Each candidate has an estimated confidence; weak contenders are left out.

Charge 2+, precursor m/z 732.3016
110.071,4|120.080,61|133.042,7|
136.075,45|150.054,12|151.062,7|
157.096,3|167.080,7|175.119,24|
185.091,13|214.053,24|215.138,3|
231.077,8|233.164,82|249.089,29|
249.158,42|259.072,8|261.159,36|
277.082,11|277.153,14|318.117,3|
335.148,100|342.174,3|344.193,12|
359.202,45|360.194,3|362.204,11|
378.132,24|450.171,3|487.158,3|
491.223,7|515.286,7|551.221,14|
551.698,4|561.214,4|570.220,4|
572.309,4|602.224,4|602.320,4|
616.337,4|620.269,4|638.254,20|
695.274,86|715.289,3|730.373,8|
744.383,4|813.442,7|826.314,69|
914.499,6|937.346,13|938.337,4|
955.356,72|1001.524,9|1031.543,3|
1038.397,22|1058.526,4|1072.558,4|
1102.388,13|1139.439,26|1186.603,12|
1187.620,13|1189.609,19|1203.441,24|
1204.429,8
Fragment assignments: y1 +R = 175.119, y2 +C(cam) = 335.148, y3 +D = 450.171, y4 +T = 551.221, y5 +S = 638.254, y6 +G = 695.274, y7 +M = 826.314, y8 +E = 955.356, y9 +M(ox) = 1102.388, y9²⁺ = 551.698, y10 +T = 1203.441, y10²⁺ = 602.224, b2 +FL = 261.159, b3 +T = 362.204, y8-H2O = 937.346, y8-NH3 = 938.337, y9-CH4SO = 1038.397, y10-CH4SO = 1139.439, y10-CH4SO²⁺ = 570.220, b3-H2O = 344.193, b5-H2O = 620.269, a2 = 233.164, LT internal = 215.138, TM(ox)-H2O internal = 231.077, TM(ox) internal = 249.089, M(ox)E-H2O internal = 259.072, M(ox)E internal = 277.082, TM(ox)E internal = 378.132, Imm-F = 120.080, Imm-C(cam) = 133.042
Top hit: FLTM(ox)EMGSTDC(cam)R
Estimated probability: 99%
Runners-up: none found
Mods: oxidation on M4 and carbamidomethylation on C11
Elemental formula: C58H94N16O22S3
Calculated mass: 1462.5891 Da
Intensity explained: 69%
Cleavages seen: 10 of 11
Protein: Cystatin-M (CST6, Q15828)
Residues: 88-99
Precursor neutral mass: 1462.589 Da
Order taken from the database: F1-L2

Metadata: This sample is of Homo sapiens origin. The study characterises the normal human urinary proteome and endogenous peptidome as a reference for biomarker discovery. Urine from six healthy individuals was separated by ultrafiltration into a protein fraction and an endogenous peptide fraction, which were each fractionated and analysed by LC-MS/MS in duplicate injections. Experimental condition: material: urine; clinical group: healthy; extract: protein fraction (ultrafiltration retentate, digested); fraction: fraction 3-5; method: LC-MS/MS, Q Exactive. For these spectra the fragmentation method was HCD.